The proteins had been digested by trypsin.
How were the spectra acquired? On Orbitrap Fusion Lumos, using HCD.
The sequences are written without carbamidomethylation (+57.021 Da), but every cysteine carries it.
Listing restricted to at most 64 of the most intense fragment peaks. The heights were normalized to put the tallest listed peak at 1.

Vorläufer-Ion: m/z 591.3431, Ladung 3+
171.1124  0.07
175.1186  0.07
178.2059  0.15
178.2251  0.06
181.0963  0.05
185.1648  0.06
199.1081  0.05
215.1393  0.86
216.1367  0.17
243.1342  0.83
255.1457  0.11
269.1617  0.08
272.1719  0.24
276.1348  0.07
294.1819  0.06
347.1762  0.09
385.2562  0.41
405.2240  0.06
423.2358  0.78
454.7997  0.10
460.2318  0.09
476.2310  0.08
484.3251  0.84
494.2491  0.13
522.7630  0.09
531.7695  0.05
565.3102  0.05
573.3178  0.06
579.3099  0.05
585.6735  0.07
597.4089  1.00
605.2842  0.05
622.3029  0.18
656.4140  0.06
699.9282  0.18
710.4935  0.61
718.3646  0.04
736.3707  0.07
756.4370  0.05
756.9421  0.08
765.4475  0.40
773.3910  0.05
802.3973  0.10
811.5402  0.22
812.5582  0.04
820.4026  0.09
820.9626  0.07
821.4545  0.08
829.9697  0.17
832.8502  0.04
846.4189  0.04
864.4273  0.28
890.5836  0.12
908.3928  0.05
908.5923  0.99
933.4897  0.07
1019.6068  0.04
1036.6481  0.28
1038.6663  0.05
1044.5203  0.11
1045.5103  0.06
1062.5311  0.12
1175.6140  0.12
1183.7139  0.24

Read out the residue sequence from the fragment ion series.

At charge 3+, a precursor m/z of 591.3431 gives a neutral mass of 1771.007 Da.

y series, read from the C-terminus, beginning at water plus a proton (19.018):
y1 175.1186: +156.1008 = R
y2 272.1719: +97.0533 = P
y3 385.2562: +113.0843 = L/I
y4 484.3251: +99.0689 = V
y5 597.4089: +113.0838 = L/I
y6 710.4935: +113.0846 = L/I
y7 811.5402: +101.0467 = T
y8 908.5923: +97.0521 = P
y9 1036.6481: +128.0558 = Q
y10 1183.7139: +147.0658 = F
Gap from the last y ion to MH+: 588.30 = an unread stretch

The b series is read from the N-terminus and starts from a proton (1.007):
b2 243.1342: +242.1269 = a gap that could be E + L/I, or K + N
b? 736.3707: +493.2365 = an unread stretch
b? 864.4273: +128.0566 = Q
b? 1062.5311: +198.1038 = a gap that could be P + T
b? 1175.6140: +113.0829 = L/I

Between the cleavages of b 243.1342 and y 1183.7139, by the precursor mass: 346.17 = an unread stretch

These singly charged ions give only part of the sequence: (242.1269 Da)(346.17 Da)FQPTLLVLPR. Any L could be I.

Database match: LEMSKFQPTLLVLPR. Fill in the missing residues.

242.1269: LE, 242.127 by calculation
346.17: MSK, 346.167 by calculation
Whole peptide: calculated 1771.007 Da, measured 1771.007.

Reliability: 0.99
Fragment matches:
ion	m/z
int PT-CO	171.1124
y1	175.1186
int PT-H2O	181.0963
int PT	199.1081
a2	215.1393
int SK	216.1367
b2	243.1342
y2-NH3	255.1457
y2	272.1719
int FQ	276.1348
int MSK	347.1762
y3	385.2562
y8^2+	454.7997
y4	484.3251
b9-H2O^2+	522.7630
b9^2+	531.7695
b10-H2O^2+	579.3099
p-NH3^3+	585.6735
y5	597.4089
y11^2+	656.4140
y12^2+	699.9282
y6	710.4935
b6-H2O	718.3646
b6	736.3707
y13-H2O^2+	756.4370
y13-NH3^2+	756.9421
y13^2+	765.4475
y7	811.5402
y14-H2O^2+	820.9626
y14-NH3^2+	821.4545
y14^2+	829.9697
b7-H2O	846.4189
b7	864.4273
y8-H2O	890.5836
y8	908.5923
y9	1036.6481
b9-H2O	1044.5203
b9-NH3	1045.5103
b9	1062.5311
b10	1175.6140
y10	1183.7139